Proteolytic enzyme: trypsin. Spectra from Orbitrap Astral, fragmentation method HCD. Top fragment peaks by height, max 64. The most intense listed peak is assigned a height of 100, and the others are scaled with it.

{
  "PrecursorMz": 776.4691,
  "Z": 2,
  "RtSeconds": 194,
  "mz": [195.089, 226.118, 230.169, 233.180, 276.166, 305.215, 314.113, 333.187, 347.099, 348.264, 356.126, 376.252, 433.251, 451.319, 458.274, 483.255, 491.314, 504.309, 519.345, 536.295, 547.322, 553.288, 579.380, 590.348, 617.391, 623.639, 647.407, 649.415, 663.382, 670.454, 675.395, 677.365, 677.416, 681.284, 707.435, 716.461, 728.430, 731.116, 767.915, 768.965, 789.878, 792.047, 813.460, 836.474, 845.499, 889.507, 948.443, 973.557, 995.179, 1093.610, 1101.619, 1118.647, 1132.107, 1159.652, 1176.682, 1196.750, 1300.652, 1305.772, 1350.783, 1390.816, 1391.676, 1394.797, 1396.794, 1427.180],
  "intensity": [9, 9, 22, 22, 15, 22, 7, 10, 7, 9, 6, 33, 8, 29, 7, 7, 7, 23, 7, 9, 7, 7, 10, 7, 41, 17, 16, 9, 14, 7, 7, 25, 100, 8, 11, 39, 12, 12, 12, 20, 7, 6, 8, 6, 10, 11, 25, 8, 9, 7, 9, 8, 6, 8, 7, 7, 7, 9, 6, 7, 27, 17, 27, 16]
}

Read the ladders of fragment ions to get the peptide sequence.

The precursor at m/z 776.4691 with charge 2+ has a neutral mass of 1550.924 Da.

We read the y series from the C-terminus, starting from water plus a proton (19.018):
y1 451.319: +432.301 = K(+304.21)
y2 579.380: +128.061 = Q
y3 707.435: +128.055 = Q
y4 836.474: +129.039 = E
y? 1176.682: +340.208 = residues left unassigned
Beyond the last y ion, up to the whole peptide (MH+): 375.25 = A with the terminal +304.21

b series from the N-terminal end, starting value H+ (1.007):
b1 376.252: +375.245 = A with the terminal +304.21
b2 504.309: +128.057 = Q
b3 617.391: +113.082 = L/I
b4 716.461: +99.070 = V
b5 845.499: +129.038 = E
b6 973.557: +128.058 = Q
b7 1101.619: +128.062 = Q
Whole peptide (MH+, less water) minus the last b ion: 432.30 = K(+304.21)

The peptide assignment is [TMTpro]-AQLVEQQK[TMTpro], for which the calculated mass is 1550.928 Da. The ladders do not distinguish L from I.

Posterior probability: 99%
Fragment ions:
m/z 451.319: y1
m/z 579.380: y2
m/z 707.435: y3
m/z 836.474: y4
m/z 1176.682: y7
m/z 376.252: b1
m/z 504.309: b2
m/z 617.391: b3
m/z 716.461: b4
m/z 845.499: b5
m/z 973.557: b6
m/z 1101.619: b7
m/z 1159.652: y7-NH3
m/z 305.215: cleaved tag